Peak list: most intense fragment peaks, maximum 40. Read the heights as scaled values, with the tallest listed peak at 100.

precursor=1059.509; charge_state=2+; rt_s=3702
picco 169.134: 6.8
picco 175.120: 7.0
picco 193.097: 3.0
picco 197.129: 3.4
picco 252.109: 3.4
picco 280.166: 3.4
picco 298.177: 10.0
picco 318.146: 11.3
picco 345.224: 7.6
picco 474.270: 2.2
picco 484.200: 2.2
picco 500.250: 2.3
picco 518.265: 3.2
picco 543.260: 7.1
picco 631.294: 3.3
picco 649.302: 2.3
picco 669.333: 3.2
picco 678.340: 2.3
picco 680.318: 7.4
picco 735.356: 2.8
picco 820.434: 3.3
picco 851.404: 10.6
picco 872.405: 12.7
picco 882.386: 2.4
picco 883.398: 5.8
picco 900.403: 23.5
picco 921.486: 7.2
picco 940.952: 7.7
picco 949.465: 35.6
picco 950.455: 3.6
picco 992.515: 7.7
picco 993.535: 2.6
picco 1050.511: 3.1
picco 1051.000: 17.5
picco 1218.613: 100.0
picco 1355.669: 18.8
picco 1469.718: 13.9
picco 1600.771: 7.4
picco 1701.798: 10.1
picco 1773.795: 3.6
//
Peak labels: 175.120 y_1 +R, 345.224 y_3 +VA, 474.270 y_4 +E, 820.434 y_8, 921.486 y_9 +T, 992.515 y_10 +A, 1218.613 y_12 +PE, 1355.669 y_13 +H, 678.340 y_13(2+), 1469.718 y_14 +N, 735.356 y_14(2+), 1600.771 y_15 +M, 1701.798 y_16 +T, 851.404 y_16(2+), 949.465 y_18(2+) +PV, 318.146 b_3 +GYP, 518.265 b_5 +VT, 649.302 b_6 +M, 900.403 b_8 +NH, 1773.795 b_17, 669.333 y_13-H2O(2+), 940.952 y_18-NH3(2+), 500.250 b_5-H2O, 631.294 b_6-H2O, 882.386 b_8-H2O, 193.097 a_2, 872.405 a_8, 1050.511 precursor-H2O(2+), 1051.000 precursor-NH3(2+), 169.134 internal-PV-CO, 197.129 internal-PV, 252.109 internal-NH, 280.166 internal-PVT-H2O, 298.177 internal-PVT, 484.200 internal-TMNH, 543.260 internal-PVTMN, 680.318 internal-PVTMNH
Top candidate: GYPVTMNHPEATGFAAEVAR
Reliability: 99%
Mods: none
Chemical formula: C93H140N26O29S
Bond coverage: 13 of 19
Species: Paracoccus denitrificans
Stretches of unproven order: G1-Y2, P9-E10, G13-A16, V18-A19

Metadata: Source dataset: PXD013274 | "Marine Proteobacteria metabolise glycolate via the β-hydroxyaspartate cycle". Sample source (organism): Paracoccus denitrificans PD1222. Sample conditions: strain: PD1222; material: cells; time: mid-exponential phase; extract: SDS lysate, tryptic peptides (SP3). The proteins had been digested by trypsin. MS/MS acquired on Q Exactive.